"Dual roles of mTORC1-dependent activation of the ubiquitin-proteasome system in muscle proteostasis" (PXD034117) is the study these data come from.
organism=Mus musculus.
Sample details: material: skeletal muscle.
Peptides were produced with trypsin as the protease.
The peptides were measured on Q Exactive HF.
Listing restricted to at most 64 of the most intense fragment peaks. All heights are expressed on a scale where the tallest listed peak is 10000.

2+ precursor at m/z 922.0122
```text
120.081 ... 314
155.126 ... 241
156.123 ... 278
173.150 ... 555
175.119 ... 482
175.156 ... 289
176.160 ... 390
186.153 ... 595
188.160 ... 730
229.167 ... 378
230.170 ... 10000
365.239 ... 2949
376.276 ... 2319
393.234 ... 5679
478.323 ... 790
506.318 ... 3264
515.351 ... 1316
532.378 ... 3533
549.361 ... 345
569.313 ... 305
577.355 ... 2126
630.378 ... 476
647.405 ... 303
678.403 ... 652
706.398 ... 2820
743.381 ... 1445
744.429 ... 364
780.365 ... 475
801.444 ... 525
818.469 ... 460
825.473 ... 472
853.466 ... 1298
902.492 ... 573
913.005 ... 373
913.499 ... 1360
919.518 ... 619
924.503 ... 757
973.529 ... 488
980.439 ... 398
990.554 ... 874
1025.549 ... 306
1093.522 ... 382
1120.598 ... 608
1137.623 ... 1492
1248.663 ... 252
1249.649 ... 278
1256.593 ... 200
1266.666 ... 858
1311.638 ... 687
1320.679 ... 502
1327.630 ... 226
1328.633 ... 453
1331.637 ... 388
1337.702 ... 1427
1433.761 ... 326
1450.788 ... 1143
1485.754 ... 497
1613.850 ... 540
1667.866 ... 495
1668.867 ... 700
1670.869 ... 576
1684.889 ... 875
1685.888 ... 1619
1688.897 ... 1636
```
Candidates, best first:
#1 [TMT6plex]-YLAEFATGNDRK[TMT6plex] [near certain, 99%]
Modifications: a TMT 6/10/11-plex tag on the N-terminus and a TMT 6/10/11-plex tag on K12; Chemical formula: C77[13C]8H133N19[15N]2O24; Explained intensity: 78%; Backbone bonds with an ion: 10 of 11; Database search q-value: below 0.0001; Protein match: 14-3-3 protein epsilon (Ywhae, P62259); Location: 131-142; Taxon: Mus musculus; Observed mass: 1842.010 Da; Stretches of unproven order: G8-N9
Explained peaks:
| m/z | ion |
|---|---|
| 376.276 | y1 |
| 532.378 | y2 |
| 647.405 | y3 |
| 818.469 | y5 |
| 919.518 | y6 |
| 990.554 | y7 |
| 1137.623 | y8 |
| 569.313 | y8^2 |
| 1266.666 | y9 |
| 1337.702 | y10 |
| 1450.788 | y11 |
| 393.234 | b1 |
| 506.318 | b2 |
| 577.355 | b3 |
| 706.398 | b4 |
| 853.466 | b5 |
| 924.503 | b6 |
| 1025.549 | b7 |
| 1311.638 | b10 |
| 515.351 | y2-NH3 |
| 630.378 | y3-NH3 |
| 801.444 | y5-NH3 |
| 902.492 | y6-NH3 |
| 973.529 | y7-NH3 |
| 1120.598 | y8-NH3 |
| 1248.663 | y9-H2O |
| 1249.649 | y9-NH3 |
| 1320.679 | y10-NH3 |
| 1433.761 | y11-NH3 |
| 365.239 | a1 |
| 478.323 | a2 |
| 549.361 | a3 |
| 678.403 | a4 |
| 825.473 | a5 |
| 913.005 | p-H2O^2 |
| 913.499 | p-NH3^2 |
| 120.081 | imm F |
| 230.170 | tag ion |